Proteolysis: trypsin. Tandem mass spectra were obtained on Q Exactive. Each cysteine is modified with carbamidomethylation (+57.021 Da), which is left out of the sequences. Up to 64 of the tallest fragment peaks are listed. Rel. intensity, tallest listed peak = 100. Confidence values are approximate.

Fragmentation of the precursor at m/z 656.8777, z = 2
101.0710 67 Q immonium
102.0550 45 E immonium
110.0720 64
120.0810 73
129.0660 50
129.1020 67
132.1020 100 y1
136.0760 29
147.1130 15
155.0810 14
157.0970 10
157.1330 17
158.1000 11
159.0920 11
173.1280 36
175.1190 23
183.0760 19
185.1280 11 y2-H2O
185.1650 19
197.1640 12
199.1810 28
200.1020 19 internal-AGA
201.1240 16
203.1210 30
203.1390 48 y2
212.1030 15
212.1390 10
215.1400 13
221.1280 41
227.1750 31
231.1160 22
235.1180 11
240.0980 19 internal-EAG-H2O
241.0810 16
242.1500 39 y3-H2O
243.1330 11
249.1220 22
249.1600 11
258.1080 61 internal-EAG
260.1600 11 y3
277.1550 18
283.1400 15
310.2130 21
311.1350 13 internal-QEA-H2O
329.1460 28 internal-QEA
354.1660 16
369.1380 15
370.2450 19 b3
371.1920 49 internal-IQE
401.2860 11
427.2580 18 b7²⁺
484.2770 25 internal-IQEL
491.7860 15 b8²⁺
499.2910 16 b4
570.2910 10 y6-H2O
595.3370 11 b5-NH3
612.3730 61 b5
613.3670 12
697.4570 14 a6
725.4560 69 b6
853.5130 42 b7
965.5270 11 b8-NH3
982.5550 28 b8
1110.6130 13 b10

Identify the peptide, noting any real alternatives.
KIQELLQEAGAL - almost certain

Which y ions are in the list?
y1, y2 and y3.

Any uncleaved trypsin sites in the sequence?
The enzyme failed to cut after K1, giving a count of 1.

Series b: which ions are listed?
b3, b4, b5, b6, b7, b8 and b10.

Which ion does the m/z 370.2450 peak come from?
m/z 370.2450 is assigned as b3, that is, the first 3 residues (KIQ), charge 1+.